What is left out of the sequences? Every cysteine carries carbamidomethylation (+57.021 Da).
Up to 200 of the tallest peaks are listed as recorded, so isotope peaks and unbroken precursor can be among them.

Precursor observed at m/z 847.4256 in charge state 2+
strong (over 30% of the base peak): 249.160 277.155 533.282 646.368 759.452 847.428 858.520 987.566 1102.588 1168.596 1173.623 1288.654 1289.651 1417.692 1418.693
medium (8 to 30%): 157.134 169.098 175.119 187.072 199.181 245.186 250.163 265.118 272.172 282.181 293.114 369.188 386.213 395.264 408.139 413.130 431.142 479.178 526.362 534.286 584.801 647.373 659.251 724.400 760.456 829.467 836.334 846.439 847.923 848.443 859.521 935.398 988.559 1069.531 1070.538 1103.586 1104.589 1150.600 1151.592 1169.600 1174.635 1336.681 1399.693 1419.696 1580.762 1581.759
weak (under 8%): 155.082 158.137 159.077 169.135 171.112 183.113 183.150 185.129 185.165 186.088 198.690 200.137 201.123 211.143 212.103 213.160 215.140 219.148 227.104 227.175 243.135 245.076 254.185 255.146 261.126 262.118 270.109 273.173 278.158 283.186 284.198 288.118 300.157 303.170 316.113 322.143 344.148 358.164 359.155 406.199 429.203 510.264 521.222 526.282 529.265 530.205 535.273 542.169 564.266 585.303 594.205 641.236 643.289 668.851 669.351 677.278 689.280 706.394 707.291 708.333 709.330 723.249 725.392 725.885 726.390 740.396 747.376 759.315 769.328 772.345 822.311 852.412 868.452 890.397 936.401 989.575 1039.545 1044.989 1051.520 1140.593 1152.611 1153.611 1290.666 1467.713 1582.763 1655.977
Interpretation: IYEDADEVIIFNPR (99%)
Modified residues: none; Monoisotopic mass: 1692.8359 Da; Precursor error: +0.4 ppm; Explained intensity: 66%; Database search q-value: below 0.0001; Protein: DNA-directed RNA polymerase subunit beta' (rpoC, O67763); Location: 1297-1310; Species: Aquifex aeolicus; Measured neutral mass: 1692.837 Da
Identified fragments:
y6: 759.452
a2: 249.160
y5: 646.368
y12: 1417.692
y4: 533.282
y11: 1288.654
precursor 2+: 847.428
y7: 858.520
y9: 1102.588
y12 isotope: 1418.693
b2: 277.155
y10: 1173.623
y8: 987.566
y11 isotope: 1289.651
y9 isotope: 1103.586
y6 isotope: 760.456
y3: 386.213
y2: 272.172
y7 isotope: 859.521
y10 isotope: 1174.635
y5 isotope: 647.373
int YED: 408.139
int YE: 293.114
int EDAD: 431.142
y12 2nd isotope: 1419.696
y13: 1580.762
y13 isotope: 1581.759
y1: 175.119
b8: 935.398
y4 isotope: 534.286
y12-H2O: 1399.693
int YEDA: 479.178
a2 isotope: 250.163
b7: 836.334
y3-NH3: 369.188
precursor 2+ isotope: 847.923
int II-CO: 199.181
y9 2nd isotope: 1104.589
int DA: 187.072
int YE-CO: 265.118
int ED: 245.076
int II: 227.175
b3: 406.199
int EDA: 316.113
int VI: 213.160
y2-NH3: 255.146
b4: 521.222
b2 isotope: 278.158
b6-H2O: 689.280
int DA-CO: 159.077
y13 2nd isotope: 1582.763
int VI-CO: 185.165
b6: 707.291
int NP: 212.103
b8 isotope: 936.401
y2 isotope: 273.173
int FN: 262.118
int DEV: 344.148

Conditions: This sample is of Aquifex aeolicus origin. Conditions of this sample: strain: VF5; material: cells; medium: SME mineral medium with thiosulfate under H2/CO2; time: late exponential phase; extract: total protein extract (5% SDS), S-Trap digestion. Enzyme used for proteolysis: trypsin. Peptides were fragmented with HCD and the spectra were recorded on Q Exactive.